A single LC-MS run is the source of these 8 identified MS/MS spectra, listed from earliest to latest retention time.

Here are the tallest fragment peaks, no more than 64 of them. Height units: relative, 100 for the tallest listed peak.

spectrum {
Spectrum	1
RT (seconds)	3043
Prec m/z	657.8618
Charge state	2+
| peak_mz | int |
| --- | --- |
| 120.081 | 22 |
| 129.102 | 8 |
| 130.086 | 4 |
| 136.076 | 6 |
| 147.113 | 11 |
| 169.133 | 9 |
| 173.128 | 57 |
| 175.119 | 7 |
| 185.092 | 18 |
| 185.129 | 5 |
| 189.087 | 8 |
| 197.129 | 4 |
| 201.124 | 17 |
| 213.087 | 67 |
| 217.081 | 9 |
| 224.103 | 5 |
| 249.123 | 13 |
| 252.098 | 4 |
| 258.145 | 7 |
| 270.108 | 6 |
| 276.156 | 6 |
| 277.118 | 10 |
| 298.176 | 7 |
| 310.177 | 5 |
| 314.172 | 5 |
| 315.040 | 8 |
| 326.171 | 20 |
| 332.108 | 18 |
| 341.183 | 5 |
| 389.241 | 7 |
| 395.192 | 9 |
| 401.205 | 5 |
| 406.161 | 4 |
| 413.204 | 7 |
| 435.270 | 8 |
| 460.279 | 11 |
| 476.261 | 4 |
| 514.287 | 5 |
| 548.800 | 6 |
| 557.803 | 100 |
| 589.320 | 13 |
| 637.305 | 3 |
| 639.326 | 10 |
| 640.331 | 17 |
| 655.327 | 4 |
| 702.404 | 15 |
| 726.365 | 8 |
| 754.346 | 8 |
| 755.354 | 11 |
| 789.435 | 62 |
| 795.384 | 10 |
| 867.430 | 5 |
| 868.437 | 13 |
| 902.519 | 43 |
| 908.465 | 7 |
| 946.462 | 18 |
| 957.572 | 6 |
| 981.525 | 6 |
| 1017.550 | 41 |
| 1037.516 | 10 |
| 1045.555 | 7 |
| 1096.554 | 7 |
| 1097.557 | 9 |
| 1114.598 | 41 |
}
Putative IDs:
* SLPDISLEALQ[+0.9840]K - 0.99
Formula: C58H99N13O21; Organism: Homo sapiens
Matched peaks: 129.102: y1-H2O, 130.086: y1-NH3, 147.113: y1, 173.128: a2, 185.092: PD-CO internal, 185.129: AL internal, 201.124: b2, 213.087: PD internal, 258.145: y2-H2O, 276.156: y2, 298.176: b3, 314.172: LEA internal, 326.171: LPD internal, 389.241: y3, 395.192: b4-H2O, 401.205: SLEA internal, 413.204: b4, 460.279: y4, 548.800: y10-H2O²⁺, 557.803: y10²⁺, 589.320: y5, 655.327: PDISLE internal, 702.404: y6, 789.435: y7, 902.519: y8, 908.465: b9-H2O, 1017.550: y9, 1114.598: y10

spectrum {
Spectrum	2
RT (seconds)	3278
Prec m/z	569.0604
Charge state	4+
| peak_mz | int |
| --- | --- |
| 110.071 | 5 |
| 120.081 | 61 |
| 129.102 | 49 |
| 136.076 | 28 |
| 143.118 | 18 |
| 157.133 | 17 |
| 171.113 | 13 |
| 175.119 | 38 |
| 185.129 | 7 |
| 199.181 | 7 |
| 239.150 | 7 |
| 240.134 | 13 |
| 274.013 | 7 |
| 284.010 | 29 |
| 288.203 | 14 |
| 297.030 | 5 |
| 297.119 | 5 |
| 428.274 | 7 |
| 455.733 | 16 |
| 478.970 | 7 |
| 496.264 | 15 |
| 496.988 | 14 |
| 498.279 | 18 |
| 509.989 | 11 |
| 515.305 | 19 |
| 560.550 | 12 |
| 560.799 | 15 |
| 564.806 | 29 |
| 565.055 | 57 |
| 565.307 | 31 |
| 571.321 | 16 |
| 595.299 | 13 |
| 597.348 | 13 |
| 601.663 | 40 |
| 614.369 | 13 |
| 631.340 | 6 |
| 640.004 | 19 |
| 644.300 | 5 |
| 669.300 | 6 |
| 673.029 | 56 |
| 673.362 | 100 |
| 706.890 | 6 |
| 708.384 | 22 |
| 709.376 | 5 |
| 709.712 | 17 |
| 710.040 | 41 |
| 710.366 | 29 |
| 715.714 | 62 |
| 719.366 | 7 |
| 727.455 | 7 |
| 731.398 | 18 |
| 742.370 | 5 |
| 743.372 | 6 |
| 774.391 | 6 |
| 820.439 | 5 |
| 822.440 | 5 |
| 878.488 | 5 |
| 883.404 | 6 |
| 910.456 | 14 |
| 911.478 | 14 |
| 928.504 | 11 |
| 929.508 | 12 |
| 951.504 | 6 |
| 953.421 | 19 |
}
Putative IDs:
* KQVDFSRYDFFLLVSPRR - 0.99
Formula: C106H161N29O27; Organism: Homo sapiens
Matched peaks: 120.081: b2-H2O²⁺, 136.076: imm. Y, 175.119: y1, 239.150: b2-H2O, 240.134: b2-NH3, 428.274: y3, 498.279: y4-NH3, 515.305: y4, 564.806: precursor-NH3⁴⁺, 565.055: precursor-NH3⁴⁺+i, 565.307: precursor-NH3⁴⁺+2i, 597.348: y5-NH3, 601.663: y14³⁺, 614.369: y5, 640.004: y15³⁺, 673.029: y16³⁺, 673.362: y16³⁺+i, 706.890: y11²⁺, 715.714: y17³⁺, 727.455: y6

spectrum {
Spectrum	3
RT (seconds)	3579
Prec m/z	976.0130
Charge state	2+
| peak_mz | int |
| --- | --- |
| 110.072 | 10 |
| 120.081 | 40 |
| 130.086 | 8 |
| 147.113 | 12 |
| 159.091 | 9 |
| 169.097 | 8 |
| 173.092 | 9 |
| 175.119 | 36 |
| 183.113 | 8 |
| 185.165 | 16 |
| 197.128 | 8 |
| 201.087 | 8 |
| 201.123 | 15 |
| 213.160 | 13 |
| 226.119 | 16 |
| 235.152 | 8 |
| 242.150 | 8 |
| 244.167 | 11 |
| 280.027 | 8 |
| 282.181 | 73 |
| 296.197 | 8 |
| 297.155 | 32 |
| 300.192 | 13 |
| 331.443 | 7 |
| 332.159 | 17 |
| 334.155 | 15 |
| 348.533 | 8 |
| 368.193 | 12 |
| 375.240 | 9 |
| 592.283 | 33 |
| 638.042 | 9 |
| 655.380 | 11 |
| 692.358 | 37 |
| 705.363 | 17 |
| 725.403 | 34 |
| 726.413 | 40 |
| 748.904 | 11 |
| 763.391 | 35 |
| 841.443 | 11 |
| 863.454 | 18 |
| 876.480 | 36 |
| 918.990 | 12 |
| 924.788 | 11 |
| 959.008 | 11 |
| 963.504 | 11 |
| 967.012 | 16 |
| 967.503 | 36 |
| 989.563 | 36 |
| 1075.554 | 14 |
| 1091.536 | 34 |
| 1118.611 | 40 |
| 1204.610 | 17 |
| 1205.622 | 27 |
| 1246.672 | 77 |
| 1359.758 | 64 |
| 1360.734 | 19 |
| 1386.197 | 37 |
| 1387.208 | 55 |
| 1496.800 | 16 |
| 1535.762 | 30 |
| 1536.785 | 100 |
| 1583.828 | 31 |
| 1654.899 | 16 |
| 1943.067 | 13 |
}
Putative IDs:
* PQAASHLQELLASTESIR - 0.99
Formula: C83H139N25O29; Organism: Homo sapiens
Matched peaks: 110.072: imm. H, 175.119: y1, 183.113: SI-H2O internal, 201.123: SI internal, 226.119: b2, 242.150: LQ internal, 297.155: b3, 368.193: b4, 375.240: y3, 592.283: b6, 692.358: y6, 705.363: b7, 748.904: y13²⁺, 763.391: y7, 863.454: y16²⁺, 876.480: y8, 918.990: y17-NH3²⁺, 967.012: precursor-H2O²⁺, 967.503: precursor-NH3²⁺, 989.563: y9, 1075.554: b10, 1118.611: y10, 1246.672: y11, 1359.758: y12, 1496.800: y13, 1583.828: y14, 1654.899: y15

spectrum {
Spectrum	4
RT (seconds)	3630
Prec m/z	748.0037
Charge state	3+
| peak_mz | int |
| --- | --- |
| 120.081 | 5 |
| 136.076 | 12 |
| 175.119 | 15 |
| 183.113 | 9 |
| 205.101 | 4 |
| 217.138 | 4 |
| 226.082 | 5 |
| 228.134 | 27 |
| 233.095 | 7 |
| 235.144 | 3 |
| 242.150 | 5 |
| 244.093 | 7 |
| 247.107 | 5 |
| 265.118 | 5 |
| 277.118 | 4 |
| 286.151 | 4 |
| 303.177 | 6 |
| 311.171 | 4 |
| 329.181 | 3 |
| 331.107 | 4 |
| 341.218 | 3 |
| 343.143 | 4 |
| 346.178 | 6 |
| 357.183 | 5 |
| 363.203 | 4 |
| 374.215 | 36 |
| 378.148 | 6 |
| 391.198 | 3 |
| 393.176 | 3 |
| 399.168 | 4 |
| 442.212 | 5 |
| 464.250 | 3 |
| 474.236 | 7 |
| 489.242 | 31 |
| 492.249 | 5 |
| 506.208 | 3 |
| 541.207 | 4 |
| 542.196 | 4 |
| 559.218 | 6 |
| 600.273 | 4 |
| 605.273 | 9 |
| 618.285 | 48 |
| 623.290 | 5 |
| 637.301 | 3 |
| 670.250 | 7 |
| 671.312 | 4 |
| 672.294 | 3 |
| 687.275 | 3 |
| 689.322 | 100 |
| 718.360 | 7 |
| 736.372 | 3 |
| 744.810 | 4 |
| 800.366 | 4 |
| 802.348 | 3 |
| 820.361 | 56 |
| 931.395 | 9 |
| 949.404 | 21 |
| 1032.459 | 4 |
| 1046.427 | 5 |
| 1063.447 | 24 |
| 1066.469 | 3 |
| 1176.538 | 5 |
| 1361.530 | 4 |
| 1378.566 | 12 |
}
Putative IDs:
* [+42.0106]-AVYTMLQGC[+57.0215]LNEMAEDAQR - 0.99
Formula: C92H148N26O33S3; Organism: Homo sapiens
Matched peaks: 136.076: imm. Y, 175.119: y1, 205.101: TM-CO internal, 226.082: NE-H2O internal, 228.134: LN internal, 233.095: TM internal, 242.150: LQ internal, 244.093: NE internal, 247.107: YT-H2O internal, 265.118: YT internal, 286.151: y2-NH3, 303.177: y2, 346.178: TML internal, 374.215: y3, 474.236: TMLQ internal, 489.242: y4, 600.273: y5-H2O, 618.285: y5, 671.312: y6-H2O, 672.294: y6-NH3, 689.322: y6, 802.348: y7-H2O, 820.361: y7, 931.395: y8-H2O, 949.404: y8, 1046.427: y9-NH3, 1063.447: y9, 1066.469: b9, 1176.538: y10

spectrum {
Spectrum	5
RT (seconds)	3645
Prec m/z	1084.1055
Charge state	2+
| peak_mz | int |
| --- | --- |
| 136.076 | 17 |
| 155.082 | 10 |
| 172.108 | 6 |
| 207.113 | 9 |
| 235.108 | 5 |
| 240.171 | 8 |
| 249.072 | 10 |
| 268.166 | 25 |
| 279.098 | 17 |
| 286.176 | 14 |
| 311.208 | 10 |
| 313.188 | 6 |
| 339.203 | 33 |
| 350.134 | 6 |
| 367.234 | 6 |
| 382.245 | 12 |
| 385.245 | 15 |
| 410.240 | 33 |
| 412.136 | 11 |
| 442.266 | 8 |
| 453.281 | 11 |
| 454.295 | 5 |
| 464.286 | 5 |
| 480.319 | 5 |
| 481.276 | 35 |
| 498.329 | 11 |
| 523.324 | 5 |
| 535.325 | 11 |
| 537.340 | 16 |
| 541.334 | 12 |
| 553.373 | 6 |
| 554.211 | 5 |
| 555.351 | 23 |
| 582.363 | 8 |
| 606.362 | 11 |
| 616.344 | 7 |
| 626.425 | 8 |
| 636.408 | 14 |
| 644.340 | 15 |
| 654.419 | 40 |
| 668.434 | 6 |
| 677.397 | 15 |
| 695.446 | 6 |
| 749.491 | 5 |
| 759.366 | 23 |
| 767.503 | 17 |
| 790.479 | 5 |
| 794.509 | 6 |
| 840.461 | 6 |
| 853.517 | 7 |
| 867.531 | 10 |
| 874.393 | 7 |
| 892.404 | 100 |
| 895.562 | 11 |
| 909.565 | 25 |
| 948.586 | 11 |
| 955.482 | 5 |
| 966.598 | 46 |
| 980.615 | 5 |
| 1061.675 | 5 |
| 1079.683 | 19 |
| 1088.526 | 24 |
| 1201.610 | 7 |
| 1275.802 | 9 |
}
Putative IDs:
* TALVLGVIQALPVPGLAAAYDD - 0.99
Formula: C100H163N23O30; Organism: Homo sapiens
Matched peaks: 136.076: imm. Y, 155.082: b2-H2O, 207.113: AY-CO internal, 235.108: AY internal, 249.072: y2, 268.166: b3-H2O, 279.098: YD internal, 286.176: b3, 313.188: IQA internal, 339.203: PGLA internal, 350.134: AYD internal, 367.234: b4-H2O, 385.245: b4, 410.240: QALP internal, 412.136: y3, 464.286: PVPGL internal, 480.319: b5-H2O, 481.276: PGLAAA internal, 498.329: b5, 535.325: PVPGLA internal, 537.340: b6-H2O, 554.211: y5, 555.351: b6, 626.425: a7, 636.408: b7-H2O, 654.419: b7, 749.491: b8-H2O, 767.503: b8, 874.393: y9-H2O, 892.404: y9, 895.562: b9, 948.586: b10-H2O, 966.598: b10, 1061.675: b11-H2O, 1079.683: b11, 1088.526: y11, 1201.610: y12, 1275.802: b13

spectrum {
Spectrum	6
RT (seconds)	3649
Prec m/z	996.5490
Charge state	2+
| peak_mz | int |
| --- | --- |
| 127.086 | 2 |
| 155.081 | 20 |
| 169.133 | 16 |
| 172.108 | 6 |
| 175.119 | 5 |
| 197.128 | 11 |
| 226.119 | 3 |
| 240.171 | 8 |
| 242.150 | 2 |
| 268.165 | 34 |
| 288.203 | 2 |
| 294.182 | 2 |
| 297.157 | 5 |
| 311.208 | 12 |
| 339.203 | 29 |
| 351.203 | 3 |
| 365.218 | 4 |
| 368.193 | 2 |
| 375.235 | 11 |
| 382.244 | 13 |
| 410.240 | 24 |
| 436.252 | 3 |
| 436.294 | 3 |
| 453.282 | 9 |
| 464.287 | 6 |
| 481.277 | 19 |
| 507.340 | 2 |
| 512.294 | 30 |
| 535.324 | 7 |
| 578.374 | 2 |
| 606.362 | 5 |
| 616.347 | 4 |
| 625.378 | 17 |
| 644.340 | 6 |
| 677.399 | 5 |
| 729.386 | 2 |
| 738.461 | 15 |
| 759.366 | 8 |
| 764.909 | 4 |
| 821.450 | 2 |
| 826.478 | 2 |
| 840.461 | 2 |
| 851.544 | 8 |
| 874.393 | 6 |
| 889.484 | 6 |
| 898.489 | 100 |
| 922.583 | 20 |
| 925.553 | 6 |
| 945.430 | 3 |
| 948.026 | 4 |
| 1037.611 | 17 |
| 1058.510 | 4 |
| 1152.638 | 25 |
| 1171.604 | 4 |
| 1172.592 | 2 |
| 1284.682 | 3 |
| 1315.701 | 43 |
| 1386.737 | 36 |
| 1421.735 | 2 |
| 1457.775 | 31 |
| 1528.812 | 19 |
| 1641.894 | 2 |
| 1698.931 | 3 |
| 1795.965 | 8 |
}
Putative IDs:
* PVPGLAAAYDDALLIHSLR - 0.99
Formula: C91H146N24O26; Organism: Homo sapiens
Matched peaks: 127.086: PG-CO internal, 155.081: PG internal, 169.133: a2, 175.119: y1, 197.128: b2, 242.150: GLA internal, 268.165: PGL internal, 288.203: y2, 294.182: b3, 339.203: PGLA internal, 351.203: b4, 375.235: y3, 410.240: PGLAA internal, 436.294: a5, 464.287: b5, 481.277: PGLAAA internal, 512.294: y4, 535.324: b6, 606.362: b7, 625.378: y5, 677.399: b8, 729.386: y13²⁺, 738.461: y6, 764.909: y14²⁺, 821.450: y15²⁺, 840.461: b9, 851.544: y7, 889.484: y17-H2O²⁺, 898.489: y17²⁺, 922.583: y8, 948.026: y18²⁺, 1037.611: y9, 1152.638: y10, 1315.701: y11, 1386.737: y12, 1457.775: y13, 1528.812: y14, 1641.894: y15, 1698.931: y16, 1795.965: y17

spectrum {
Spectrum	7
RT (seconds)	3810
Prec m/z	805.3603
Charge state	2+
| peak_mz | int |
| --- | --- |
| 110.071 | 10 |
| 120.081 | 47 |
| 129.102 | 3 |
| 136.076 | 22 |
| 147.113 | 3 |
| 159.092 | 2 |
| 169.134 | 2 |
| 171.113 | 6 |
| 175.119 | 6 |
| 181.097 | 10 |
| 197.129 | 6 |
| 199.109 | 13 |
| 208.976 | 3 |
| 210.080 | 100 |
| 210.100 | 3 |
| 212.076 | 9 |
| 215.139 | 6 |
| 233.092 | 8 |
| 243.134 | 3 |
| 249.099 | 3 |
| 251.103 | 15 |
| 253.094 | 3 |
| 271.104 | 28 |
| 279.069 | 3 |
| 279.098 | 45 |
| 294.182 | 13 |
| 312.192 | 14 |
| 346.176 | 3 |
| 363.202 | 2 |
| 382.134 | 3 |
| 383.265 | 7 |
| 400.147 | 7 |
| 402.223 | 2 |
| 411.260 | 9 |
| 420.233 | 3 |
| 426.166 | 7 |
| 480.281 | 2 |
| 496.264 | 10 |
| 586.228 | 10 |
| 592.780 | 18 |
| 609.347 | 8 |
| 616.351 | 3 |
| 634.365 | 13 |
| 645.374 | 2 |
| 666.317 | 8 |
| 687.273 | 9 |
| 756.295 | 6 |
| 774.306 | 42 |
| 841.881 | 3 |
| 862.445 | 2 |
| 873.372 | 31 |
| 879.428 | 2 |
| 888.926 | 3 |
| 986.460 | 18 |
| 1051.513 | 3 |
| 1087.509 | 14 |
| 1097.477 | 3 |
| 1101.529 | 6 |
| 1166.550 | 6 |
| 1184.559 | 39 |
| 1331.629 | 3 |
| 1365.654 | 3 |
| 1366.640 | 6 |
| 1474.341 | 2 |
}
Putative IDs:
* YDFPTLVSTWEHD - 0.99
Formula: C75H100N16O24; Organism: Homo sapiens
Matched peaks: 110.071: imm. H, 120.081: imm. F, 136.076: imm. Y, 159.092: imm. W, 171.113: PT-CO internal, 181.097: PT-H2O internal, 197.129: TL-H2O internal, 199.109: PT internal, 215.139: TL internal, 251.103: a2, 253.094: y2-H2O, 271.104: y2, 279.098: b2, 294.182: PTL-H2O internal, 312.192: PTL internal, 346.176: FPT internal, 382.134: y3-H2O, 400.147: y3, 411.260: PTLV internal, 426.166: b3, 586.228: y4, 592.780: y10²⁺, 666.317: y11²⁺, 687.273: y5, 756.295: y6-H2O, 774.306: y6, 873.372: y7, 986.460: y8, 1087.509: y9, 1166.550: y10-H2O, 1184.559: y10, 1331.629: y11

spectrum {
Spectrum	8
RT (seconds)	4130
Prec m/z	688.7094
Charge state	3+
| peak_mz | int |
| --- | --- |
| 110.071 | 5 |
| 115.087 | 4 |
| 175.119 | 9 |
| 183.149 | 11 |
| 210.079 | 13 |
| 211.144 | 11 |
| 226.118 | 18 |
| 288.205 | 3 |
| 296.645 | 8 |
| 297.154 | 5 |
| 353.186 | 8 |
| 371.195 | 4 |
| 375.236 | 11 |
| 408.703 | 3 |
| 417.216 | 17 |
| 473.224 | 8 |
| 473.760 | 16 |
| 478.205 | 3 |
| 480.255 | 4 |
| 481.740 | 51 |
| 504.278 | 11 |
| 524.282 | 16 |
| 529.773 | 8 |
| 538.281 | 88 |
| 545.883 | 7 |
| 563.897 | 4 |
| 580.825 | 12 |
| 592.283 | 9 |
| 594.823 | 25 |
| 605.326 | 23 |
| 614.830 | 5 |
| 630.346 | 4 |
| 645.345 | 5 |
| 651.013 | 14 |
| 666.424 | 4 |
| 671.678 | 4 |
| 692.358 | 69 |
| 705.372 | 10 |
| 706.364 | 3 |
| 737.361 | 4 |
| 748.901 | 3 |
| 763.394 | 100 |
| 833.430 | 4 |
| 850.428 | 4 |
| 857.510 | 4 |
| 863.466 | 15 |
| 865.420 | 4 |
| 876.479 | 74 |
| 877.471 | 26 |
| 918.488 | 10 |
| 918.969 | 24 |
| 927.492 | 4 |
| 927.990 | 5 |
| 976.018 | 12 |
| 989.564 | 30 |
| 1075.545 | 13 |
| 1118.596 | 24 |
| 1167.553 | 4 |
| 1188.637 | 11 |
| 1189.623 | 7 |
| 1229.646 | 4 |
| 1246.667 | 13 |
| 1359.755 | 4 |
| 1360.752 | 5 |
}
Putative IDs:
* LPQAASHLQELLASTESIR - 0.99
Formula: C89H150N26O30; Organism: Homo sapiens
Matched peaks: 110.071: imm. H, 175.119: y1, 183.149: a2, 211.144: b2, 226.118: PQ internal, 288.205: y2, 297.154: PQA internal, 353.186: b7²⁺, 371.195: LQE internal, 375.236: y3, 473.760: b9²⁺, 504.278: y4, 538.281: b10²⁺, 592.283: PQAASH internal, 594.823: b11²⁺, 605.326: y5, 614.830: y11-H2O²⁺, 651.013: y18³⁺, 692.358: y6, 705.372: b7, 748.901: y13²⁺, 763.394: y7, 863.466: y16²⁺, 876.479: y8, 918.488: y17-H2O²⁺, 918.969: y17-NH3²⁺, 927.492: y17²⁺, 927.990: y17²⁺+i, 976.018: y18²⁺, 989.564: y9, 1075.545: b10, 1188.637: b11, 1229.646: y11-NH3, 1246.667: y11, 1359.755: y12, 1360.752: y12+i

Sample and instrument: This sample is of Homo sapiens origin. MS/MS fragmentation: HCD.